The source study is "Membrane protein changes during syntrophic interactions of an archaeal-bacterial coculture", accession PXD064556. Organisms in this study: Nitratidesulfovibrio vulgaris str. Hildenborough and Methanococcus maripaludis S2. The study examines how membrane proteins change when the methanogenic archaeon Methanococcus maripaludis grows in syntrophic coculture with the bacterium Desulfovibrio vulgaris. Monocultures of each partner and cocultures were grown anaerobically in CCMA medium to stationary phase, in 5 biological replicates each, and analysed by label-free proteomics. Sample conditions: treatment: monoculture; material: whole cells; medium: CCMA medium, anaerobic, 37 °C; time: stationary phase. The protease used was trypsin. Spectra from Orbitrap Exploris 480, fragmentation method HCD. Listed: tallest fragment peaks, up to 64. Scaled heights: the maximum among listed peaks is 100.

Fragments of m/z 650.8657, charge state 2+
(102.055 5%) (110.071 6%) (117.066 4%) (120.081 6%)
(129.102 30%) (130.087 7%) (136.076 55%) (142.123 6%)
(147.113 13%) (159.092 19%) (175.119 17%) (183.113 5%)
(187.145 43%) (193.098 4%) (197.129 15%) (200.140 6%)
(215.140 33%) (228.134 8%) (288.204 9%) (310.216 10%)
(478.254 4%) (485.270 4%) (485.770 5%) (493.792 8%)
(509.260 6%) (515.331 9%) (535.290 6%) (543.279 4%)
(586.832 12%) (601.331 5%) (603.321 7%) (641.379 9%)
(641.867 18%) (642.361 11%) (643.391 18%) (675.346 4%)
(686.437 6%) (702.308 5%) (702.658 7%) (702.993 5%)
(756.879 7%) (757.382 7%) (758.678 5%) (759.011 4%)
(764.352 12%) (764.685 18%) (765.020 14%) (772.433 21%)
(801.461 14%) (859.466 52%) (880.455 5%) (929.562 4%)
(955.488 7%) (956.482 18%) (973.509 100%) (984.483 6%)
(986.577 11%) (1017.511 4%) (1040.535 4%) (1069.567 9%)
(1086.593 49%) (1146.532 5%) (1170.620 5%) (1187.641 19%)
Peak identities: 175.119 y1; 288.204 y2; 515.331 y4; 643.391 y5; 772.433 y6; 859.466 y7; 973.509 y8; 1086.593 y9; 1187.641 y10; 215.140 b2; 956.482 y8-NH3; 478.254 y8-H2O(2+); 1069.567 y9-NH3; 535.290 y9-NH3(2+); 1170.620 y10-NH3; 197.129 b2-H2O; 310.216 b3-H2O; 187.145 a2; 641.867 parent-H2O(2+); 200.140 internal-IN-CO; 228.134 internal-IN; 102.055 imm(E)
Interpretation: ITINSEQNILR (0.50) or ITINSEQNLLR (0.50)